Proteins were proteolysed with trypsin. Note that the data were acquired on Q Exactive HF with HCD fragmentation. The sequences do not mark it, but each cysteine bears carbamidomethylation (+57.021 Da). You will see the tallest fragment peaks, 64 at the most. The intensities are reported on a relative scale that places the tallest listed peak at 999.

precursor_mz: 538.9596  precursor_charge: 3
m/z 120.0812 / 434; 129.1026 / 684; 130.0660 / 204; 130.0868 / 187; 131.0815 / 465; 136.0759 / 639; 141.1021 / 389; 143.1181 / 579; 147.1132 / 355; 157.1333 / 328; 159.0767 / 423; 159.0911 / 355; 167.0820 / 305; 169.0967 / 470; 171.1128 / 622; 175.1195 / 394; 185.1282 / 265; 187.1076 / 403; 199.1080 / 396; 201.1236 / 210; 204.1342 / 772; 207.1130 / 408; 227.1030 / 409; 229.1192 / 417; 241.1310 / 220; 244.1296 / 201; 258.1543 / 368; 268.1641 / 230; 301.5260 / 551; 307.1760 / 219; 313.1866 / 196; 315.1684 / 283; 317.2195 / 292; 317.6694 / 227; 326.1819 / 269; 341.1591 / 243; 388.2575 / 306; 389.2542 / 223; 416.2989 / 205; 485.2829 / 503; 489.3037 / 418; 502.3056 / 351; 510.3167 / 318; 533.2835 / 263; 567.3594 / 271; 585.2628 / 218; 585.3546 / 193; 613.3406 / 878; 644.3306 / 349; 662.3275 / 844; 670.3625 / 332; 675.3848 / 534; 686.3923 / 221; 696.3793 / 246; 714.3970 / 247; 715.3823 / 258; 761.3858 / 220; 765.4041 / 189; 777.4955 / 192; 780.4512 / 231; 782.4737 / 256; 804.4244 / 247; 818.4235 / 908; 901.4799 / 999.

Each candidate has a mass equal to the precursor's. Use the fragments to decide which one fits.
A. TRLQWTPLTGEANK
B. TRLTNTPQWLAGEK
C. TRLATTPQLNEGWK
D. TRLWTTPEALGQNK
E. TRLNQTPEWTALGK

Which one? E, TRLNQTPEWTALGK.

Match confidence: 0.99
Ion assignments: 129.1026 -> y1-H2O | 130.0868 -> y1-NH3 | 147.1132 -> y1 | 159.0911 -> imm(W) | 187.1076 -> y2-NH3 | 204.1342 -> y2 | 241.1310 -> b2-NH3 | 258.1543 -> b2 | 307.1760 -> b5++ | 317.2195 -> y3 | 388.2575 -> y4 | 485.2829 -> b4 | 489.3037 -> y5 | 533.2835 -> precursor-NH3+++ | 613.3406 -> b5 | 670.3625 -> y12-H2O++ | 675.3848 -> y6 | 686.3923 -> a6 | 696.3793 -> b6-H2O | 714.3970 -> b6 | 804.4244 -> y7 | 901.4799 -> y8